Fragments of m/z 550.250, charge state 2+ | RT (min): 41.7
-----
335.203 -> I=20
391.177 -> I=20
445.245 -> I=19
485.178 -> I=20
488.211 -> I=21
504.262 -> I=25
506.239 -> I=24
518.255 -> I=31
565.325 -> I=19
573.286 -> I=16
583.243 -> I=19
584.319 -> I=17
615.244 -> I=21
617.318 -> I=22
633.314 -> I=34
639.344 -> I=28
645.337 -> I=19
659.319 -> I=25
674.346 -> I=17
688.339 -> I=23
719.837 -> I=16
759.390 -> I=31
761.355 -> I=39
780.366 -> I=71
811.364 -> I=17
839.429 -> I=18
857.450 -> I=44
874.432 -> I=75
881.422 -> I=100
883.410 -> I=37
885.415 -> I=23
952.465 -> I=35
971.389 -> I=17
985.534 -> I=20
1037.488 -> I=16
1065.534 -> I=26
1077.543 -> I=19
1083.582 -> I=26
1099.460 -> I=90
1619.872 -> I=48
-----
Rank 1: M(+15.99)ATFEIDEK (confidence 99%)
Mods: oxidation on M1
Molecular formula: C47H74N10O18S
Bond coverage: 6 of 8
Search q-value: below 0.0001
Organism: Homo sapiens
Observed mass: 1098.485 Da
Peak assignments: 881.42 is y7, 780.37 is y6, 952.47 is y8, 633.31 is y5, 504.26 is y4, 391.18 is y3

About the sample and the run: Source organism: Homo sapiens. The sample: material: esophageal biopsy. Proteolysis: trypsin. Data were collected on timsTOF Pro 2.